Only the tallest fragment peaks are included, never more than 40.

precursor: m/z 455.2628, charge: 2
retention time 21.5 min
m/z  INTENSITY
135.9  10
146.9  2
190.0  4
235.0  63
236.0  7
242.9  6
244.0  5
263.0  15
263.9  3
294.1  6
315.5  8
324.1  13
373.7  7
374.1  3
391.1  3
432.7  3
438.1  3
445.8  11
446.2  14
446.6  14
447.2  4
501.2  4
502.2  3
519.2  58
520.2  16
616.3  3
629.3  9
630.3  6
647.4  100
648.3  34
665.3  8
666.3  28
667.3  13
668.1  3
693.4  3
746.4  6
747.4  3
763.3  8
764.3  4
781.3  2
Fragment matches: 146.9 = y1 +K | 294.1 = y2 +F | 519.2 = y4 +PQ | 647.4 = y5 +K | 324.1 = y5++ | 263.0 = b2 +YV | 391.1 = b3 +K | 616.3 = b5 +PQ | 763.3 = b6 +F | 501.2 = y4-H2O | 629.3 = y5-H2O | 374.1 = b3-NH3 | 235.0 = a2 | 446.2 = precursor-H2O++ | 520.2 = y4 isotope | 648.3 = y5 isotope | 764.3 = b6 isotope
Assignment: YVKPQFK
Est. probability: 0.99
Bond coverage: 4 of 6
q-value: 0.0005

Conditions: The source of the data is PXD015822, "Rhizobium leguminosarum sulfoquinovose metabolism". The sample originates from Rhizobium cf. leguminosarum. Sample details: material: whole cell lysate; treatment: sulfoquinovose. The digest was prepared with trypsin. Acquired on LTQ Orbitrap Elite with CID. Low-resolution MS/MS; allow 0.5 m/z on fragment masses.